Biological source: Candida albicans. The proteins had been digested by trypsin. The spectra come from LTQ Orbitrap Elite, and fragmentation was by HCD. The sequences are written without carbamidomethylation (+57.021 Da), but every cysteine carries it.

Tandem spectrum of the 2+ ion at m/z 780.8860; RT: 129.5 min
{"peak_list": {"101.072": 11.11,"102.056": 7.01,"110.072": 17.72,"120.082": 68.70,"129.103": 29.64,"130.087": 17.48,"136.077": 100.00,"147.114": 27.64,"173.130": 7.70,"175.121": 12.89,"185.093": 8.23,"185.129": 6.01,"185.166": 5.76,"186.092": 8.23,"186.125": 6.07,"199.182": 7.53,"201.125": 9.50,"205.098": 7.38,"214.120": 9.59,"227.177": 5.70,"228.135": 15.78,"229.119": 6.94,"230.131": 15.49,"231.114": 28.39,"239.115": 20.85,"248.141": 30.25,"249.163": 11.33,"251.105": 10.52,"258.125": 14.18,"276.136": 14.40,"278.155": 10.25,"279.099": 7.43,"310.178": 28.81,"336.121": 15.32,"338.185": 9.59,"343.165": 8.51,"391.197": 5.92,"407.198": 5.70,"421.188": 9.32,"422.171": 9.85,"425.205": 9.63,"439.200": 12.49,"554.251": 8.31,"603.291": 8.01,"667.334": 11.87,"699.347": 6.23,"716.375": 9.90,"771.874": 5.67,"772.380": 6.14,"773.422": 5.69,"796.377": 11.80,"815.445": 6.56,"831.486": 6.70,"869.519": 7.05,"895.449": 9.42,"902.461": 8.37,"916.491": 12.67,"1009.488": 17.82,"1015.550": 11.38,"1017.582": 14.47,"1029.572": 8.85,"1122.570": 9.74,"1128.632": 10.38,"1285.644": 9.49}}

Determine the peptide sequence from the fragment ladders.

At charge 2+, a precursor m/z of 780.8860 gives a neutral mass of 1559.757 Da.

Beginning at water plus a proton (19.018), read the y ions from the C-terminus:
y1 147.114: +128.096 = K
y2 310.178: +163.064 = Y
y3 425.205: +115.027 = D
y4 554.251: +129.046 = E
y5 667.334: +113.083 = L/I
y6 796.377: +129.043 = E
y7 895.449: +99.072 = V
y8 1009.488: +114.039 = N
y9 1122.570: +113.082 = L/I
y10 1285.644: +163.074 = Y
MH+ - last y ion: 275.12 = possibly F + Q, or K + M(+15.99) (order not shown)

b fragments, read from the N-terminus, starting with one proton (1.007):
b2 276.136: +275.129 = possibly F + Q, or K + M(+15.99) (order not shown)
b3 439.200: +163.064 = Y

Together the steps give <gap 275.129>YLNVELEDYK, with each open stretch written as its mass. I and L are not distinguished.

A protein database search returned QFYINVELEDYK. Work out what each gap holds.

275.129: QF, 275.127 by calculation
Calculated mass 1559.751 Da; observed 1559.757 Da.

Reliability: 99%
Fragment matches:
147.114 → y1
310.178 → y2
425.205 → y3
554.251 → y4
667.334 → y5
796.377 → y6
895.449 → y7
1009.488 → y8
1122.570 → y9
1285.644 → y10
276.136 → b2
439.200 → b3
129.103 → y1-H2O
130.087 → y1-NH3
407.198 → y3-H2O
258.125 → b2-H2O
421.188 → b3-H2O
422.171 → b3-NH3
101.072 → a1
248.141 → a2
772.380 → precursor-NH3 2+
186.125 → internal-NV-CO
201.125 → internal-VE-CO
214.120 → internal-NV
228.135 → internal-IN
229.119 → internal-VE
251.105 → internal-DY-CO
279.099 → internal-DY
343.165 → internal-NVE
391.197 → internal-YIN
102.056 → immonium E
120.082 → immonium F
136.077 → immonium Y